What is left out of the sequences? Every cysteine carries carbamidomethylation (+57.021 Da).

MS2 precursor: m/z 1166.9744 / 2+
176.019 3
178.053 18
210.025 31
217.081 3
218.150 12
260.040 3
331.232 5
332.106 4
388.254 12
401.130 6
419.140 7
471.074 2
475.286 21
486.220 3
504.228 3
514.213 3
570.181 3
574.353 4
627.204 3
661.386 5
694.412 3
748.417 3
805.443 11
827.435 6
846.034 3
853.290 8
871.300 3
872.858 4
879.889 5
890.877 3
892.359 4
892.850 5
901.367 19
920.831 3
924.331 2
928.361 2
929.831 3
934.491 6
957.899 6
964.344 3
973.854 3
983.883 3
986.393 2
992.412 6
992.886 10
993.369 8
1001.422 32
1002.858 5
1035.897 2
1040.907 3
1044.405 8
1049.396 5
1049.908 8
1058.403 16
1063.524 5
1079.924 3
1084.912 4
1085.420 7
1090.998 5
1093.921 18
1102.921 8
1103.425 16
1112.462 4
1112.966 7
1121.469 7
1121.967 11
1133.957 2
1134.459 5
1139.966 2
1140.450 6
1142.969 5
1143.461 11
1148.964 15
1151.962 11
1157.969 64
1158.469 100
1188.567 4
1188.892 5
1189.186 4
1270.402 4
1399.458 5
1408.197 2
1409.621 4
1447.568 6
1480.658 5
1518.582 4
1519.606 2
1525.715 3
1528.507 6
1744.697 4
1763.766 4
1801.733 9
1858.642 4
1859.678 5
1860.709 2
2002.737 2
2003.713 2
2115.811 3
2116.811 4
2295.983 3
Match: SEDSIGPEAGCEEEGSSVSGLAK with a calcium ion in place of two protons (+37.947 Da); the site is not settled
Confidence: 0.90
Close rivals: none close
Protein: Clustered mitochondria protein homolog (Cluh, Q5SW19)
Peaks accounted for: precursor-NH3++ (1158.47), precursor-H2O++ (1157.97), y20++ (1001.42), y5 (475.29), y18++ (901.37), y2 (218.15), y4 (388.25), y9 (805.44), y18 (1801.73), b8 (853.29), b4 (419.14), b4-H2O (401.13), y19++ (957.90), y10 (934.49), b14 (1528.51), y20-H2O++ (992.41), y11 (1063.52), y7 (661.39), y18-NH3++ (892.85), y3 (331.23), y15 (1480.66), b13 (1399.46), y18-H2O++ (892.36), b12 (1270.40), y14 (1409.62), y17++ (872.86), b18 (1858.64), y17 (1744.70), b21 isotope (2116.81), b3 (332.11), y6 (574.35), b2 (217.08), b5-H2O (514.21), b21 (2115.81), y8 (748.42), b20 (2002.74), b9 (924.33)

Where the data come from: Species in the dataset: Homo sapiens and Mus musculus. Protease for the digest: trypsin. Spectrometer: Q Exactive.